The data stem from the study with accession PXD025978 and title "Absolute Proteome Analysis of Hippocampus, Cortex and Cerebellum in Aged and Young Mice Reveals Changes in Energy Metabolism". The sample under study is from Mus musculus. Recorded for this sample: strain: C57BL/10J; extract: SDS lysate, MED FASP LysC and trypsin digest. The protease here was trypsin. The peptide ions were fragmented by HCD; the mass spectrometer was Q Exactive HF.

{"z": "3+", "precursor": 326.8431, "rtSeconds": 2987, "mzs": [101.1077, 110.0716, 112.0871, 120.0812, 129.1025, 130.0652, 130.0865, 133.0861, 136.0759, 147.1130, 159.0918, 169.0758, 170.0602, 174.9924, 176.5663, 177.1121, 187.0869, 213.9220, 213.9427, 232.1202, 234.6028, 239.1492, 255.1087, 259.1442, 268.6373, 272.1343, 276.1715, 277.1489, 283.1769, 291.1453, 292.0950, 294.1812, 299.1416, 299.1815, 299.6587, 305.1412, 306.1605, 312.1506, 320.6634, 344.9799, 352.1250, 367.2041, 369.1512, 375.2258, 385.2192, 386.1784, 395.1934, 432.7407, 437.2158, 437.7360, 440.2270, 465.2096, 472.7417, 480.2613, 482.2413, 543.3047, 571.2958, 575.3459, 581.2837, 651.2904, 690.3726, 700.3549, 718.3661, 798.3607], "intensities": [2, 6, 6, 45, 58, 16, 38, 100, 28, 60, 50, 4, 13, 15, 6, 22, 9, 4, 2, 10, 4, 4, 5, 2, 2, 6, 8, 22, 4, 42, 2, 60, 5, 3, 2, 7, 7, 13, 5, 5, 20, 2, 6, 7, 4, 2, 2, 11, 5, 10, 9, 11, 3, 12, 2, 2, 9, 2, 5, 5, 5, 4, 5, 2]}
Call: NDRLWFK (0.99)
Modified residues: none; Share of listed intensity explained: 46%; Bond coverage: 6 of 6; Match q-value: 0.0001; Species: Mus musculus; Stretches of unproven order: none
Explained peaks:
- imm K, 101.11
- imm R-NH3, 112.09
- imm F, 120.08
- y1-H2O, 129.10
- y1-NH3, 130.09
- y1, 147.11
- imm W, 159.09
- y3-NH3(2+), 232.12
- y2-H2O, 276.17
- y2, 294.18
- b3-NH3, 369.15
- y5(2+), 375.23
- DRL internal, 385.22
- b3, 386.18
- y6(2+), 432.74
- y3, 480.26
- b4-NH3, 482.24
- DRLW internal, 571.30